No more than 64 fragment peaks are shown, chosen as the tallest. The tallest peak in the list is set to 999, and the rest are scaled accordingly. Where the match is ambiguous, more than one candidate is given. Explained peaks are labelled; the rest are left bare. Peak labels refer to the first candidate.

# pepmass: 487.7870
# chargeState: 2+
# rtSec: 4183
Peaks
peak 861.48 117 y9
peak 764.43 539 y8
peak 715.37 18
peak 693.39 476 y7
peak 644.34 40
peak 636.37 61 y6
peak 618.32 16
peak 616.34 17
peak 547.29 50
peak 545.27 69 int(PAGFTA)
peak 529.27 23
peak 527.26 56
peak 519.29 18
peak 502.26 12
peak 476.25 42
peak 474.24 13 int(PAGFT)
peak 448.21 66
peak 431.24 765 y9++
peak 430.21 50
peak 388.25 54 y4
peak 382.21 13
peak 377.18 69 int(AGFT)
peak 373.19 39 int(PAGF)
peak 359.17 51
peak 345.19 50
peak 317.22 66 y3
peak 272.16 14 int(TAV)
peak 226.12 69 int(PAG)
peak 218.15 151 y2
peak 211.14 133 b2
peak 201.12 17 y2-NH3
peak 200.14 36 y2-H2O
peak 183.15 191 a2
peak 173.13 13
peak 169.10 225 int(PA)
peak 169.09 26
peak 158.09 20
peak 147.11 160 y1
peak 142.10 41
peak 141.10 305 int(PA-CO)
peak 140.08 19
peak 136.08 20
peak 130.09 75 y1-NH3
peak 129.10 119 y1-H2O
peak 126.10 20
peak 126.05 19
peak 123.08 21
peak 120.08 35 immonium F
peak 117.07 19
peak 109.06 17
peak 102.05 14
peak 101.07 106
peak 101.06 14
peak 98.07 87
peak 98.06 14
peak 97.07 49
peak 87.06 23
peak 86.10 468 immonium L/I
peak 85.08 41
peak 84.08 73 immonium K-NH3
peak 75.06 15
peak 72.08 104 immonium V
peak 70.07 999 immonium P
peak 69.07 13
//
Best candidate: LPAGFTAVAK, confident
Modified residues: none
Precursor mass error: -0.2 ppm
Source protein: GMP synthase [glutamine-hydrolyzing] (CHLRE_02g092900v5, Q84UB2)
Location: 150-159
Precursor neutral mass: 973.559 Da

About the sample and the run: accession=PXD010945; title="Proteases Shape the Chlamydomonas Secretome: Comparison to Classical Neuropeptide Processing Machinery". Sample: Chlamydomonas reinhardtii. Conditions of this sample: material: soluble secretome of mating gametes; extract: SDS-PAGE gel slice, tryptic digest. The peptides come from proteins digested with trypsin. The peptides were measured on Orbitrap Fusion.